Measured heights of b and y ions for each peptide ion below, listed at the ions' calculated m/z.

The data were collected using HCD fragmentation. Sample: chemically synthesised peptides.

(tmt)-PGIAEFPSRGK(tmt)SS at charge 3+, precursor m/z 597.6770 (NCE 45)
106.050 2 y1
327.223 2 b1
382.235 3 y5^2
384.244 49 b2
474.277 12 y7^2
497.328 63 b3
547.811 44 y8^2
550.340 8 y3
568.366 68 b4
607.361 40 y4
612.333 3 y9^2
647.851 8 y10^2
697.408 100 b5
704.393 6 y11^2
732.904 8 y12^2
843.491 7 b12^2
844.477 23 b6
947.547 15 y7
1028.561 2 b8
1094.616 9 y8
1223.658 3 y9
1294.695 9 y10
1464.801 6 y12

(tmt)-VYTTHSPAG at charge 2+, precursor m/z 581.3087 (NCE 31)
147.076 4 y2
244.129 100 y3
329.239 5 b1
331.161 25 y4
416.232 25 b5^2
459.748 58 b6^2
468.220 2 y5
492.302 4 b2
508.274 15 b7^2
543.793 17 b8^2
593.350 8 b3
694.397 33 b4
831.456 28 b5
918.488 50 b6

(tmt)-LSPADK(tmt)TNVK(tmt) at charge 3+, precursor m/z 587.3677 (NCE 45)
343.254 81 b1
376.276 100 y1
430.286 57 b2
475.344 28 y2
524.350 51 y5^2
535.834 6 b6^2
581.863 5 y6^2
589.387 32 y3
598.376 8 b4
643.379 15 b8^2
665.908 28 y8^2
690.435 33 y4
709.424 21 y9^2
713.403 53 b5

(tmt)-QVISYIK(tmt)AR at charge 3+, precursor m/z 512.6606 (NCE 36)
175.119 100 y1
246.156 10 y2
302.211 5 y3^2
358.229 69 b1
358.753 7 y4^2
440.284 10 y5^2
457.297 92 b2
483.800 13 y6^2
540.342 20 y7^2
570.381 40 b3
589.877 47 y8^2
603.414 11 y3
645.913 58 b7^2
657.413 50 b4
681.431 51 b8^2
716.498 8 y4
820.477 22 b5
879.561 7 y5
933.561 10 b6
966.593 25 y6
1079.677 11 y7
1178.746 7 y8

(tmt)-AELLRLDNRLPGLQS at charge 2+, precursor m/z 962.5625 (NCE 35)
234.108 5 y2
301.207 12 b1
430.250 18 b2
501.267 31 y5
520.819 9 b7^2
543.334 11 b3
614.351 9 y6
655.891 33 b9^2
656.418 18 b4
691.399 6 y12^2
712.433 10 b10^2
747.941 17 y13^2
789.470 8 b12^2
812.519 8 b5
846.012 7 b13^2
884.495 100 y8
910.041 26 b14^2
1040.630 77 b7
1112.606 7 y10
1154.673 5 b8

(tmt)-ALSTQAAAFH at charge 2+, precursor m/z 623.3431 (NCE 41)
156.077 100 y1
301.207 18 b1
303.145 15 y2
374.182 3 y3
414.291 16 b2
445.219 1 y4
501.323 15 b3
602.371 12 b4
730.430 23 b5
801.467 21 b6
872.504 16 b7
943.541 5 b8

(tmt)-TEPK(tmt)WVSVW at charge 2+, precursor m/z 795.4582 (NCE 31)
205.097 7 y1
304.166 3 y2
331.218 12 b1
457.789 11 b4^2
460.260 36 b2
550.829 29 b5^2
557.313 1 b3
600.363 62 b6^2
643.879 100 b7^2
693.413 71 b8^2
914.571 4 b4
1033.603 1 y6
1100.651 4 b5
1130.656 29 y7
1199.719 4 b6
1259.699 6 y8
1286.751 3 b7